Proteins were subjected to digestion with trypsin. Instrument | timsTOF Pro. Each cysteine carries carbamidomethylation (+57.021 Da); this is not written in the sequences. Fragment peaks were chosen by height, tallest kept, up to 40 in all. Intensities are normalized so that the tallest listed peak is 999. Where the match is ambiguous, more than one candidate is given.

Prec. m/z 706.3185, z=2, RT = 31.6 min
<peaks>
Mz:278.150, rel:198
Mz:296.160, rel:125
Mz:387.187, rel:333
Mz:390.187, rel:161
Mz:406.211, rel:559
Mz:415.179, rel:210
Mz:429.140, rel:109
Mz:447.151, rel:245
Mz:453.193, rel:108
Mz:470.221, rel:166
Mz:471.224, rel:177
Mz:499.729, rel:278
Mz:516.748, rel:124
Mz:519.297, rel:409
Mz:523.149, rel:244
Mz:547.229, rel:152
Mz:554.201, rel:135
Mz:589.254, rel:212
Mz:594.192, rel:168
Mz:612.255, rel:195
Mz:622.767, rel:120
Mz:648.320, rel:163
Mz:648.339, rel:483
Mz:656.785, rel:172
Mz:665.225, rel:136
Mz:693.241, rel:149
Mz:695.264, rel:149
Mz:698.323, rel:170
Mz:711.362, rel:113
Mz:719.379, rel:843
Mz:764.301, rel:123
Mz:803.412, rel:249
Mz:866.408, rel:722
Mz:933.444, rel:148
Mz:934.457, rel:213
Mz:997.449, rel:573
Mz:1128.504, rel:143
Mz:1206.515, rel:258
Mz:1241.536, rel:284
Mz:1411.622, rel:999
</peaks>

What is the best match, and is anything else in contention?
VADEMM(+15.99)AELQMK [98%]

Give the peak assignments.
- 278.15: y2
- 387.19: a4
- 406.21: y3
- 415.18: b4
- 447.15: internal-ADEM
- 519.30: y4
- 523.15: internal-DEMM(+15.99)
- 612.26: y10-H2O^2
- 648.34: y5
- 656.79: y11^2
- 719.38: y6
- 764.30: b7
- 866.41: y7
- 997.45: y8
- 1241.54: y10
- 1411.62: prec

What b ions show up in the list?
b4 and b7.

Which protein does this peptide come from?
DNA-directed RNA polymerase subunit beta' (rpoC, Q9AAU1), residues 693 to 704.

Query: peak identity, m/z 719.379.
The ion y6 accounts for m/z 719.379: the last 6 residues (AELQMK), charge 1+.

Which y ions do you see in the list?
y2, y3, y4, y5, y6, y7, y8, y10 and y11.